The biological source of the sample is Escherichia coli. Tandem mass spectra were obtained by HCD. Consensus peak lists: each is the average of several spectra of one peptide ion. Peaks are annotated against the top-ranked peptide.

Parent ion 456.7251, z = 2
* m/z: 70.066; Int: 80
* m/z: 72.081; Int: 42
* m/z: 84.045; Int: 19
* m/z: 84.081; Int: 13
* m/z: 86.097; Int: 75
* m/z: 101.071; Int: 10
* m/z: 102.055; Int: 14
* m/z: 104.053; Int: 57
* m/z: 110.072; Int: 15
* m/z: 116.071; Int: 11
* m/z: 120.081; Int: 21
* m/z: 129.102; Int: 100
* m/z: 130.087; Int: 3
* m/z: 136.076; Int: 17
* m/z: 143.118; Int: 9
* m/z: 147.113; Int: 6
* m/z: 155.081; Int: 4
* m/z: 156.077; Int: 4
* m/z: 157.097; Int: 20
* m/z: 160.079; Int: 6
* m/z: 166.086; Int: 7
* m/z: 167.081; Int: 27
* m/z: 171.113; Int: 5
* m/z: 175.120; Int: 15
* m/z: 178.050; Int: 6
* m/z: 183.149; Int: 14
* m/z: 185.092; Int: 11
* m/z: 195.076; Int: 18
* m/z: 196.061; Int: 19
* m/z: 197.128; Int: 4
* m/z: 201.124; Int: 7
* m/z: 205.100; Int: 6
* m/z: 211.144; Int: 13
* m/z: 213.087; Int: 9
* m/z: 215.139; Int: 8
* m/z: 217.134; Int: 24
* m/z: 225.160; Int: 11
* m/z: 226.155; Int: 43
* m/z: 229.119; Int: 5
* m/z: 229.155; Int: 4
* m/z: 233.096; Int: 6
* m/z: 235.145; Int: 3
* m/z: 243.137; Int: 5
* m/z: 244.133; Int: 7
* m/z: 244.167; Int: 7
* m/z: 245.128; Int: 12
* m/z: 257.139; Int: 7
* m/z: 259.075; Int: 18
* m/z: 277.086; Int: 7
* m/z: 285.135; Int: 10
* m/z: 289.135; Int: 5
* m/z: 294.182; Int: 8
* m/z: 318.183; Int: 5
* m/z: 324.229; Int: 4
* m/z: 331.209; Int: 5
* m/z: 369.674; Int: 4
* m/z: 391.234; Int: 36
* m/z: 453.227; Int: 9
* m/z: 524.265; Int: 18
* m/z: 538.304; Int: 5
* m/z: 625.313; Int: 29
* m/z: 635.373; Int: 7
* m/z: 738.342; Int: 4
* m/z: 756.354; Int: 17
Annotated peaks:
* 72.081 = V immonium
* 104.053 = M immonium
* 120.081 = F immonium
* 129.102 = a(2)
* 157.097 = b(2)
* 175.120 = y(1)
* 289.135 = y(2)-17
* 369.674 = y(6)-18(2+)
* 453.227 = y(3)
* 524.265 = y(4)
* 625.313 = y(5)
* 756.354 = y(6)
Match: GVMTAFMR
Probability correct: 0.99
Modified residues: none; Calculated monoisotopic mass: 911.4357 Da; Share of listed intensity explained: 33%; Bonds covered: 5 of 7; Residues whose order the peaks leave open: G1-V2, F6-M7